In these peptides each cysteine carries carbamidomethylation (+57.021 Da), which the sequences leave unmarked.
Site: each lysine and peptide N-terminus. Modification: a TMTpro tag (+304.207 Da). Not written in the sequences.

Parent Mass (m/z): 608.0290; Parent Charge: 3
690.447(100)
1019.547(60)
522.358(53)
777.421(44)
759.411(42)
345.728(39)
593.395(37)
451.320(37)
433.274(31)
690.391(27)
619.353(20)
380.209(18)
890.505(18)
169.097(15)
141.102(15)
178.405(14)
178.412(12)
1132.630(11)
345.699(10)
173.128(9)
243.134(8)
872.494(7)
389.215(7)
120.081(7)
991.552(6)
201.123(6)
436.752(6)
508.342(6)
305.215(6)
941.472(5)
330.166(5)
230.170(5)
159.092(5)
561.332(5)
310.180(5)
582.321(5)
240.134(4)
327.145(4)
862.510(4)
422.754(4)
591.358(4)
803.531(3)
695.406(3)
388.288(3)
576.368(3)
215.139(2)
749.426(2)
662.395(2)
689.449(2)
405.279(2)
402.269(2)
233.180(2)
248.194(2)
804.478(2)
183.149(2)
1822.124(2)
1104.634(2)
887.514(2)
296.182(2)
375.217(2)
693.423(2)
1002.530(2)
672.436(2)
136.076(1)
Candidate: QWASLELPAAK - 0.99
Formula: C72[13C]14H138N16[15N]4O22 | Calculated monoisotopic mass: 1821.0646 Da | Bond coverage: 10 of 10 | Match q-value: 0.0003 | Protein: Cysteine and histidine-rich domain-containing protein 1 (CHORDC1, Q9UHD1) | Residues: 311-321 | Organism: Homo sapiens | Precursor neutral mass: 1821.065 Da | Cleavage: one end was not made by the enzyme | Stretches of unproven order: none
Fragment matches: PA-CO internal (141.102); W immonium (159.092); PA internal (169.097); SL-CO internal (173.128); SL internal (201.123); LE-CO internal (215.139); PAA internal (240.134); LE internal (243.134); whole tag (305.215); SLE internal (330.166); y4^2+ (345.728); y5^2+ (402.269); a1 (405.279); b1 (433.274); y1 (451.320); y2 (522.358); y3-NH3 (576.368); a2 (591.358); y3 (593.395); b2 (619.353); a3 (662.395); y4-H2O (672.436); b3 (690.391); y4 (690.447); y10^2+ (695.406); a4 (749.426); b4-H2O (759.411); b4 (777.421); y5 (803.531); a5 (862.510); b5-H2O (872.494); b5 (890.505); a6 (991.552); b6-NH3 (1002.530); b6 (1019.547); a7 (1104.634); b7 (1132.630)

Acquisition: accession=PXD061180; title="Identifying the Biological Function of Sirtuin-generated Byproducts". The sample material stems from Homo sapiens. Enzyme used for proteolysis: trypsin. Tandem mass spectra were obtained on Orbitrap Fusion Lumos by means of HCD fragmentation.